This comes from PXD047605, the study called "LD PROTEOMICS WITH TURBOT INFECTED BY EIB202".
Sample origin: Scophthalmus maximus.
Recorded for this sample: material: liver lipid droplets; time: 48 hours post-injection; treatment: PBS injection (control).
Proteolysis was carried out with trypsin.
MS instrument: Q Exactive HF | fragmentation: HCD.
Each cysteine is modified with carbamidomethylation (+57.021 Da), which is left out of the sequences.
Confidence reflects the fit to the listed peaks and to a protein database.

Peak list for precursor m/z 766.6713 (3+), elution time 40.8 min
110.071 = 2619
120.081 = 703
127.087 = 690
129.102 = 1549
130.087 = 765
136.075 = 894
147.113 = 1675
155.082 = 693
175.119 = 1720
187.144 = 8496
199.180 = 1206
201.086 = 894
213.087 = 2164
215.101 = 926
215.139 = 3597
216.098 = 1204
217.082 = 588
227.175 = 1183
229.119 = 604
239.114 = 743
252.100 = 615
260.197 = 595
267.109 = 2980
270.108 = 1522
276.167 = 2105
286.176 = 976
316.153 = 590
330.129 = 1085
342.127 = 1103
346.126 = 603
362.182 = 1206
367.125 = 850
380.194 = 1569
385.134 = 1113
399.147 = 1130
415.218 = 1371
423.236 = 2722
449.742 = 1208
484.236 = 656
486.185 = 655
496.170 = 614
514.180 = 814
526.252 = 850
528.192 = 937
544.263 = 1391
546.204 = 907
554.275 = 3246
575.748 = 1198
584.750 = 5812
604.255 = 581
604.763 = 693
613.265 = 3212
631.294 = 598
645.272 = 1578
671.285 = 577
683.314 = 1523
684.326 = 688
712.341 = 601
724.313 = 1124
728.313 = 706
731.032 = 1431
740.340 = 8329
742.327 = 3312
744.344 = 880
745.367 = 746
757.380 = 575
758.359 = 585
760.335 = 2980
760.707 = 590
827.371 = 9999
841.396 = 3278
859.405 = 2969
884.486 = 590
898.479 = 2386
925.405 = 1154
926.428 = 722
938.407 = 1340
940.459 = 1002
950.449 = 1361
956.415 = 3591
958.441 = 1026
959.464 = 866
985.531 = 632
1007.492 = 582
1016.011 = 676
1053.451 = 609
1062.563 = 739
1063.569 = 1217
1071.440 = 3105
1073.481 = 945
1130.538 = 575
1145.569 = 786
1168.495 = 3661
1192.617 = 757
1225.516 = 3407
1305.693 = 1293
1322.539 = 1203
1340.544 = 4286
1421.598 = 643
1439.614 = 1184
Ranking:
- TIAEESEVVDGPDESGEMFTR (0.99)
Theoretical neutral mass: 2297.0005 Da
Observed mass: 2296.992 Da
Stretches of unproven order: T1-I2
Peak assignments: 175.119 y1, 276.167 y2, 423.236 y3, 554.275 y4, 683.314 y5, 740.340 y6, 827.371 y7, 956.415 y8, 1071.440 y9, 1168.495 y10, 584.750 y10++, 1225.516 y11, 613.265 y11++, 1340.544 y12, 1439.614 y13, 215.139 b2, 286.176 b3, 415.218 b4, 544.263 b5, 631.294 b6, 760.335 b7, 859.405 b8, 938.407 y8-H2O, 575.748 y10-H2O++, 604.255 y11-H2O++, 1322.539 y12-H2O, 1421.598 y13-H2O, 526.252 b5-H2O, 742.327 b7-H2O, 841.396 b8-H2O, 940.459 b9-H2O, 187.144 a2, 127.087 GP-CO internal, 155.082 GP internal, 201.086 AE internal, 213.087 PD internal, 215.101 VD internal, 217.082 ES internal, 229.119 EV internal, 270.108 DGP internal, 316.153 SEV internal, 330.129 AEE internal, 342.127 PDE internal, 346.126 EES internal, 385.134 DGPD internal, 486.185 PDESG internal, 120.081 imm. F